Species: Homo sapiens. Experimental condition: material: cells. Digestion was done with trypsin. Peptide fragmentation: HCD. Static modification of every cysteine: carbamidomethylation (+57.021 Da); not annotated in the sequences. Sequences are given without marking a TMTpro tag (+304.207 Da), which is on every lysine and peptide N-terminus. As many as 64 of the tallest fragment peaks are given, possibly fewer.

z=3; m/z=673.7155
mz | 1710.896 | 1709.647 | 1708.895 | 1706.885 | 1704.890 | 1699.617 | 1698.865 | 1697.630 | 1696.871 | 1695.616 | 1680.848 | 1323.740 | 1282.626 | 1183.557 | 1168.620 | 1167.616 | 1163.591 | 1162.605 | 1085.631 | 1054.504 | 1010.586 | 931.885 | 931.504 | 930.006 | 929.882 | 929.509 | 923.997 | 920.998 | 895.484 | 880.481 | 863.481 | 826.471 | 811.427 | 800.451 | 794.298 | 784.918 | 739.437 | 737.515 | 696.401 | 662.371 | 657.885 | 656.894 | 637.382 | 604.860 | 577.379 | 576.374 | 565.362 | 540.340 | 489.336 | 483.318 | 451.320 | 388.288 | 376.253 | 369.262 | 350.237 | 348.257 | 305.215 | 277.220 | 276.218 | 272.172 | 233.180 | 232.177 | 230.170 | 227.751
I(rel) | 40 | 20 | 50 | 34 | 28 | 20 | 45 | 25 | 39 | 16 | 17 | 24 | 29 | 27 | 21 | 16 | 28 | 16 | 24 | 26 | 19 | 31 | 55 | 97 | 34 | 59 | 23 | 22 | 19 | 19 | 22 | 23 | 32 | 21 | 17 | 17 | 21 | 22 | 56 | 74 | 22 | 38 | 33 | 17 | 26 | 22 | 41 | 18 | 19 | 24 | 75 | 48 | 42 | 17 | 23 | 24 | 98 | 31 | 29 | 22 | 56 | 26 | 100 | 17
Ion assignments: 305.215 (whole tag), 369.262 (b(1)++), 451.320 (y(1)), 483.318 (b(3)++), 540.340 (b(4)++), 565.362 (y(2)), 604.860 (b(5)++), 662.371 (b(6)++), 696.401 (y(3)), 737.515 (b(1)), 784.918 (b(8)++), 811.427 (y(4)), 1054.504 (y(6)), 1183.557 (y(7)), 1282.626 (y(8)), 1323.740 (b(6))
Ranking:
* KVENEDMNK | 0.99
Theoretical neutral mass: 2018.1288 Da
Precursor mass error: -2.0 ppm
Explained intensity: 28%
Bond coverage: 8 of 8
Taxon: Homo sapiens
Neutral mass: 2018.125 Da
Order not shown by the fragments: none